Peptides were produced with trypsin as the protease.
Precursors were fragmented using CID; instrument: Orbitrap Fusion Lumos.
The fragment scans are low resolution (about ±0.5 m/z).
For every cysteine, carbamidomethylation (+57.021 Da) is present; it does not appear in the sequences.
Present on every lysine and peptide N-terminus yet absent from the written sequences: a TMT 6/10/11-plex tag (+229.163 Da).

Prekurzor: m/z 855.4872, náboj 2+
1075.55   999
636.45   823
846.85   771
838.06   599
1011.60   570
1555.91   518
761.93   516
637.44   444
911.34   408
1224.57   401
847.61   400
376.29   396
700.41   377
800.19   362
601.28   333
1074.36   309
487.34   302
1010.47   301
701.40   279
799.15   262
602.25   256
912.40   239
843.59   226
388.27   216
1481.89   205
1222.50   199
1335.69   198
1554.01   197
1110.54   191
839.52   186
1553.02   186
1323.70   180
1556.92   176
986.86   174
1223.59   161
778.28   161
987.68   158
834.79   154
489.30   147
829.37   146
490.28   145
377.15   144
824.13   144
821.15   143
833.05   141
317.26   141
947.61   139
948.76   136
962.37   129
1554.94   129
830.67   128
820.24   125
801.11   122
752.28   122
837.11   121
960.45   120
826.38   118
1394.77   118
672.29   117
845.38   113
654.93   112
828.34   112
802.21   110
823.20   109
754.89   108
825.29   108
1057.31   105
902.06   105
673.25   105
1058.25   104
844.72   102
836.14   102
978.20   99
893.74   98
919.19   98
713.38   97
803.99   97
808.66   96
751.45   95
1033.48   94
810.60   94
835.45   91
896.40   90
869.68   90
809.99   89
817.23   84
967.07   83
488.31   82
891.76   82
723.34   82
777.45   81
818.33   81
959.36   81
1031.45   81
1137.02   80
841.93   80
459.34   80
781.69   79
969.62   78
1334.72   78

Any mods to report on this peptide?
The answer is no.

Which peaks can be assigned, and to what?
376.29: y1 +K, 489.30: y2 +L, 636.45: y3 +F, 751.45: y4 +D, 911.34: y5 +C, 1010.47: y6 +V, 317.26: b1 +S, 388.27: b2 +A, 487.34: b3 +V, 601.28: b4 +N, 700.41: b5 +V, 959.36: b7 +VC, 1074.36: b8 +D, 1334.72: b10 +FL, 781.69: b6-H2O, 459.34: a3, 846.85: precursor-H2O++, 377.15: y1 M+1, 488.31: b3 M+1, 637.44: y3 M+1, 912.40: y5 M+1

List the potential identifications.
SAVNVVCDFLK
Confidence: confident

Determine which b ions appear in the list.
b1, b2, b3, b4, b5, b7, b8 and b10.

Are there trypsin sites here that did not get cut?
No site was missed.

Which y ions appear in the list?
y1, y2, y3, y4, y5 and y6.

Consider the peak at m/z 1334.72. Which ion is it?
The identity of the m/z 1334.72 peak is b10: the first 10 residues (SAVNVVCDFL), charge 1+.